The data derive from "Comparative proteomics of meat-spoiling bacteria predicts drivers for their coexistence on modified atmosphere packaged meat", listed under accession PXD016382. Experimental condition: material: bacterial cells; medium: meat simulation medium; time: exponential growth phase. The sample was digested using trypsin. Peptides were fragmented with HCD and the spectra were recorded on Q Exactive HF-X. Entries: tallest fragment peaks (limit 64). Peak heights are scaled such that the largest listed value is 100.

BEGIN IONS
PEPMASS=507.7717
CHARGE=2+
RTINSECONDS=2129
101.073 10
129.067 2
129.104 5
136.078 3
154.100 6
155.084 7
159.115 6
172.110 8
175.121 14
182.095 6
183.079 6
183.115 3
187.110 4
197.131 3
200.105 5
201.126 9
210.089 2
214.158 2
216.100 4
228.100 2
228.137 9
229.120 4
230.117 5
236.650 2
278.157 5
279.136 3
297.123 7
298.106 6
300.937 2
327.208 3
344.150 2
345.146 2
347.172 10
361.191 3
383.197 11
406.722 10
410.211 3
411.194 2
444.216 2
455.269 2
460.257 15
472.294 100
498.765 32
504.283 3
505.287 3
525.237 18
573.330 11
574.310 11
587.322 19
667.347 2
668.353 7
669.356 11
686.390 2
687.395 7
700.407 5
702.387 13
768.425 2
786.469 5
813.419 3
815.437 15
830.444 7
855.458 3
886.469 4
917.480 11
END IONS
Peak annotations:
175.121,y1
472.294,y4
236.650,y4 2+
587.322,y5
700.407,y6
815.437,y7
886.469,y8
200.105,b2
455.269,y4-NH3
228.137,y4-NH3 2+
182.095,b2-H2O
183.079,b2-NH3
297.123,b3-H2O
298.106,b3-NH3
410.211,b4-H2O
411.194,b4-NH3
525.237,b5-H2O
101.073,a1
172.110,a2
498.765,precursor-H2O 2+
183.115,int SI-H2O
201.126,int SI
229.120,int DI
344.150,int DID
Peptide call: QADIDPSIR
Conf.: 0.99
Chemical formula: C42H71N13O16
Explained intensity: 57%
Bonds covered: 6 of 8
Protein: Ribosomal RNA small subunit methyltransferase A (rsmA, A0AB35G2R0)
Location: 264-272
Taxon: Leuconostoc gelidum
Order not shown by the fragments: P6-I8